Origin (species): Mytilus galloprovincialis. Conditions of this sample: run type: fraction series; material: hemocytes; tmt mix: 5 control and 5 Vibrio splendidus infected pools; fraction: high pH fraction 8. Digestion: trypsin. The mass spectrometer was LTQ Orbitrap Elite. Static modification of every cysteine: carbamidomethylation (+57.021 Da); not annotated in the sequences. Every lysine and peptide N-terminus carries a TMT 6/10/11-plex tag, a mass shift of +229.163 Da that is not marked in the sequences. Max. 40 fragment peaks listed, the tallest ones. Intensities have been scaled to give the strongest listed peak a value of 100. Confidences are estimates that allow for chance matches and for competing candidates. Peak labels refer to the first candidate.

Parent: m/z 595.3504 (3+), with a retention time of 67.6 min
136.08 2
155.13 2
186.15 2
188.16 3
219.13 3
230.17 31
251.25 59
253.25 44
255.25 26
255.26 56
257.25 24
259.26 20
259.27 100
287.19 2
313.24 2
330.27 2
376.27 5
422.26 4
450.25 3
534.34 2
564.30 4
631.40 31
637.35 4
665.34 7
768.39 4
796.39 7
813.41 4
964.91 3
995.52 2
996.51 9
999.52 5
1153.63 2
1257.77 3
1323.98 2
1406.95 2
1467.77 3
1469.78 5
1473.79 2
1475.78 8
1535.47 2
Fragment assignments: y1 +K = 376.27, y3 +GT = 534.34, y4 +P = 631.40, b1 +G = 287.19, b2 +Y = 450.25, b3 +N = 564.30, b4 +T = 665.34, b5 +M = 796.39, b6 +K = 1153.63, a2 = 422.26, a4 = 637.35, a5 = 768.39, imm. Y = 136.08, whole tag = 230.17
Best candidate: GYNTMKPGTK - fairly high
Monoisotopic mass: 1783.0271 Da
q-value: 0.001
Protein's organism: Mytilus galloprovincialis
Residues whose order the peaks leave open: G8-T9